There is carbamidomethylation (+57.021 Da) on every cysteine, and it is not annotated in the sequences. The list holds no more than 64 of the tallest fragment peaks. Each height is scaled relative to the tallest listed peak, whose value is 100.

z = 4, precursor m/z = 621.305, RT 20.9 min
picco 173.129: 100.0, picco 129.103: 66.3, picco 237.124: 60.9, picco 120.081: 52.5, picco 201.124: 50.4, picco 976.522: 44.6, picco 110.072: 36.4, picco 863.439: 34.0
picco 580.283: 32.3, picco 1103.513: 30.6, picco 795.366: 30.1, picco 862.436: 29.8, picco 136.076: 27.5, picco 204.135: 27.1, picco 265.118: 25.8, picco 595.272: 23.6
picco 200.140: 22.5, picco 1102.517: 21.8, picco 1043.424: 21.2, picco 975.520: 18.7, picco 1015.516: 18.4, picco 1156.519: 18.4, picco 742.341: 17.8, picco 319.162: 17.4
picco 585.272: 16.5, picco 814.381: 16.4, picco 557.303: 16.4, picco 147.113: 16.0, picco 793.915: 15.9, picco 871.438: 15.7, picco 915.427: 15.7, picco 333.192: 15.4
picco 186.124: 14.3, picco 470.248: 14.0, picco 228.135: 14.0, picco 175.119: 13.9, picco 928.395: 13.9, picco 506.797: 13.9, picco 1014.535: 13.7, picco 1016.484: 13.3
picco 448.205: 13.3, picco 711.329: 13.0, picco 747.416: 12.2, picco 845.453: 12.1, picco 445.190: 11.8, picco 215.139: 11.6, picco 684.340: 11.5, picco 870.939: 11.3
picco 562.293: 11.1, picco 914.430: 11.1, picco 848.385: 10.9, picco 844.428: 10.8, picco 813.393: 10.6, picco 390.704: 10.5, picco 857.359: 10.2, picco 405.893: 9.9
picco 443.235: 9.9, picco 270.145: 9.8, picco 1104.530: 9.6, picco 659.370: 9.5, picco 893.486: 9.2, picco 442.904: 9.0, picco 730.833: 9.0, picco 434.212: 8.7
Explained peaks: 147.113 = y1; 204.135 = y2; 319.162 = y3; 448.205 = y4; 595.272 = y5; 742.341 = y6; 1043.424 = y9; 1156.519 = y10; 795.366 = y14^2; 186.124 = b2; 580.283 = b5; 390.704 = b7^2; 893.486 = b8; 442.904 = b12^3; 870.939 = b16^2; 129.103 = y1-H2O; 434.212 = PAHQ internal; 110.072 = immonium H; 120.081 = immonium F; 443.235 = b12^3+i; 871.438 = b16^2+i
Top candidate: GKEQHISIPAHQIDADFFEDGK
Posterior probability: 0.99
Modifications: none; Formula: C110H164N30O36; Monoisotopic mass: 2481.1925 Da; Share of listed intensity explained: 35%; Cleavages seen: 12 of 21; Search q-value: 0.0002; Species: Vibrio cholerae
Probable co-eluting peptide: SLSIEDISTTEVDGHTR/3 at m/z 620.64, with 175.119 = y1; 201.124 = b2; 470.248 = y4; 585.272 = y5; 684.340 = y6; 914.430 = y8; 1102.517 = y10

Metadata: The biological source of the sample is Vibrio cholerae O1 biovar El Tor str. N16961. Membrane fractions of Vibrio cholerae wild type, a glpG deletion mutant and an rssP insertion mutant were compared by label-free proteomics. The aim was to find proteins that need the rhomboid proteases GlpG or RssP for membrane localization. The proteins had been digested by trypsin. What were the spectra measured on? Orbitrap Fusion Lumos.